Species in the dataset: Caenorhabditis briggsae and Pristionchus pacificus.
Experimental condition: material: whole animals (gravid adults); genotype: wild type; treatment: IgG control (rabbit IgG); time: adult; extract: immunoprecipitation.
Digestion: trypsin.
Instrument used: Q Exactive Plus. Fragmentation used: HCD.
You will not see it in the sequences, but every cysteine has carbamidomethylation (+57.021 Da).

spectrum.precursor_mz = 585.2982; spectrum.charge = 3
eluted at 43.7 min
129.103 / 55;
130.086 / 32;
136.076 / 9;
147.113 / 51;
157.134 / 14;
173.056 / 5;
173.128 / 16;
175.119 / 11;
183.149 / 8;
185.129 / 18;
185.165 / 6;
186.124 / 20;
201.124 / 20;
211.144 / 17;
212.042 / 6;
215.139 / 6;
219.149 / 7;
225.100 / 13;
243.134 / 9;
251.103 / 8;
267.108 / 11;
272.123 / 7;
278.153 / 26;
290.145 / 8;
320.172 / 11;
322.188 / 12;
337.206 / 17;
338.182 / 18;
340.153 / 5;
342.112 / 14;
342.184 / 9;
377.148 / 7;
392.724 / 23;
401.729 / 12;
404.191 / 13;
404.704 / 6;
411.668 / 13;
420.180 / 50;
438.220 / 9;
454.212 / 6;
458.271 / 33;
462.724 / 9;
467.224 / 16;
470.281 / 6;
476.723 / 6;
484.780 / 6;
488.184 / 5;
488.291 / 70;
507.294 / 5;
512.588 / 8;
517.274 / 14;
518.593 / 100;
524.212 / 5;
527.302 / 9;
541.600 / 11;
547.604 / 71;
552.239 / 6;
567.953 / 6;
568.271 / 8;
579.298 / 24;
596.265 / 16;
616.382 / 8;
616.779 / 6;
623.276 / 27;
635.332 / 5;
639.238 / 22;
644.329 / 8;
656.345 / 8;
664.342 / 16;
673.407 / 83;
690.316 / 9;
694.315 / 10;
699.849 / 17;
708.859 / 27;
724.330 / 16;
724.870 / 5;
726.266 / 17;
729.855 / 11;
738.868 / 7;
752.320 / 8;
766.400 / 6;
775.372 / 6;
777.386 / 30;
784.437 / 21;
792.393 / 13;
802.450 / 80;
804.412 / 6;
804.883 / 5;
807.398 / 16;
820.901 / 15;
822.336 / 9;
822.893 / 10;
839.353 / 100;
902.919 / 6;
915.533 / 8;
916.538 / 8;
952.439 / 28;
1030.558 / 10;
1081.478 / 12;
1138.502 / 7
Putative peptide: LSHEEQDLEGKPLMK, very strong
Calculated monoisotopic mass: 1752.8716 Da
Precursor error: +0.6 ppm
Source protein: Pyruvate kinase (WBGene00108891, A0A2A6BV53)
Position in protein: 317-331
Order not fixed by the main ion series: P12-L13
Peak identities:
ion	m/z
y1 +K	147.113
y2 +M	278.153
y4 +PL	488.291
y5 +K	616.382
y6 +G	673.407
y6++	337.206
y7 +E	802.450
y7++	401.729
y8 +L	915.533
y8++	458.271
y9 +D	1030.558
y11++ +EQ	644.329
y12++ +E	708.859
y13++ +H	777.386
y13+++	518.593
y14++ +S	820.901
y14+++	547.604
b2 +LS	201.124
b3 +H	338.182
b4 +E	467.224
b5 +E	596.265
b6 +Q	724.330
b7 +D	839.353
b7++	420.180
b8 +L	952.439
b8++	476.723
b9 +E	1081.478
b10 +G	1138.502
b13++ +KPL	738.868
y1-H2O	129.103
y1-NH3	130.086
y4-H2O	470.281
y7-H2O	784.437
y7-H2O++	392.724
y11-H2O++	635.332
y12-H2O++	699.849
b3-H2O	320.172
b7-NH3++	411.668
a2	173.128
a5	568.271
precursor-H2O+++	579.298
int PL-CO	183.149
int GK	186.124
int PL	211.144
int LE-CO	215.139
int SH	225.100
int LE	243.134
int HE	267.108
int PLM	342.184
int HEEQ	524.212
y8 isotope	916.538